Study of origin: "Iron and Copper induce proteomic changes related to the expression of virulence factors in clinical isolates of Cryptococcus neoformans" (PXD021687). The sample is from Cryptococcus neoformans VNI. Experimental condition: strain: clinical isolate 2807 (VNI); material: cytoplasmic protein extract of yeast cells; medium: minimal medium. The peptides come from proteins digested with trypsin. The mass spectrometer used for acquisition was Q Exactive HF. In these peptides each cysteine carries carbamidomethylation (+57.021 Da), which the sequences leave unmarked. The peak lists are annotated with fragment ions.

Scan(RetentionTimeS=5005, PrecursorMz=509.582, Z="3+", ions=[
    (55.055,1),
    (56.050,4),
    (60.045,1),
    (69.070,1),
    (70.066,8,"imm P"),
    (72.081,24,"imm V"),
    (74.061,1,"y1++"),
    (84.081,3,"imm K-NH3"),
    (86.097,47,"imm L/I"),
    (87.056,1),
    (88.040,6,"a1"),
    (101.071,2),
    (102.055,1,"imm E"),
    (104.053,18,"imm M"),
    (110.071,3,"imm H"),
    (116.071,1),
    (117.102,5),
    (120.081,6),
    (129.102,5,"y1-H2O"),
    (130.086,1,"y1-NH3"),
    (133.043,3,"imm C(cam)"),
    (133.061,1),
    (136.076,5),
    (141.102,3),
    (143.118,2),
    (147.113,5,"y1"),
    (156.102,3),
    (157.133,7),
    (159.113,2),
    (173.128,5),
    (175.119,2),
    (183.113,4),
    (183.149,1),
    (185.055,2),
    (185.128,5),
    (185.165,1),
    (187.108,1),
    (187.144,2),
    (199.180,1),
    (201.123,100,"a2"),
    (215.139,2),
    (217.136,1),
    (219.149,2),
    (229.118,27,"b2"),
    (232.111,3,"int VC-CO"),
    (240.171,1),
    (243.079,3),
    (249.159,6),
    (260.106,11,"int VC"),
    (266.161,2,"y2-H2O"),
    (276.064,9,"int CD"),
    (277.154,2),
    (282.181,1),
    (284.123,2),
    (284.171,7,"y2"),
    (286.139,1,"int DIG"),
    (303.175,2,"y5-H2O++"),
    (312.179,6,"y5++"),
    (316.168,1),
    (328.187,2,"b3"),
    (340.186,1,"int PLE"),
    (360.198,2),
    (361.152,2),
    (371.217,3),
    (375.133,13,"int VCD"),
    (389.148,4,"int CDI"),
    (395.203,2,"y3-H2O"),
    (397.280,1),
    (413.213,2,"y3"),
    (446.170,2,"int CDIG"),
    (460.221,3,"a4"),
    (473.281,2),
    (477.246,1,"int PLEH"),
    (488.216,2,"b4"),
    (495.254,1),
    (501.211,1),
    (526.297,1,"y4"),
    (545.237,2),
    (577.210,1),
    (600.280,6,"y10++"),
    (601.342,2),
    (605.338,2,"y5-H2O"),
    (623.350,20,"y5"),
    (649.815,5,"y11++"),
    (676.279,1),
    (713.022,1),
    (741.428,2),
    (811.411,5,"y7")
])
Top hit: DIVCDIGMPLEHK (0.99)
Mods: only the fixed ones | Elemental formula: C65H107N17O21S2 | Theoretical neutral mass: 1525.7269 Da | Backbone bonds with an ion: 9 of 12 | From protein: Glutamine-dependent NAD(+) synthetase (CNAG_01912, J9VV24) | Protein positions: 80-92 | Species: Cryptococcus neoformans | Precursor neutral mass: 1525.724 Da | Residues the ladder does not order: D1-I2, D5-I6, G7-M8